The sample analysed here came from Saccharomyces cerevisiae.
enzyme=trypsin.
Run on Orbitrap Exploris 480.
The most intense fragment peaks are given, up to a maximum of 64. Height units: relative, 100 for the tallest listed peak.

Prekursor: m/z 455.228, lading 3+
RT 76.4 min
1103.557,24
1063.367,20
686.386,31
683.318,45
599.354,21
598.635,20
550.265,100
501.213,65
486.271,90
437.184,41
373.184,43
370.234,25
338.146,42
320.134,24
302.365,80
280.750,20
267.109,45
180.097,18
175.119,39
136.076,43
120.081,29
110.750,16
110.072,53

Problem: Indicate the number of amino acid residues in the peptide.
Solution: The peptide is 11 residues long.

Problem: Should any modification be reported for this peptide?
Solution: Yes, the peptide bears oxidation on M9.

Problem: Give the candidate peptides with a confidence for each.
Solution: HEAYLSILM(+15.99)DR (confident, 99%)

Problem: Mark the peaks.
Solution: 110.072 immonium H, 136.076 immonium Y, 175.119 y1+, 267.109 b2+, 320.134 b3-H2O+, 338.146 b3+, 373.184 y3-CH4SO+, 437.184 y3+, 486.271 y4-CH4SO+, 501.213 b4+, 550.265 y4+, 599.354 y5-CH4SO+, 683.318 b6-H2O+, 686.386 y6-CH4SO+

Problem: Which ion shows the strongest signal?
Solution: The peak at m/z 550.265 belongs to y4+, i.e. the last 4 residues (LMDR), charge 1+.

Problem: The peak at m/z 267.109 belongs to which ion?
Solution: Assignment for m/z 267.109: b2+, i.e. the first 2 residues (HE), charge 1+.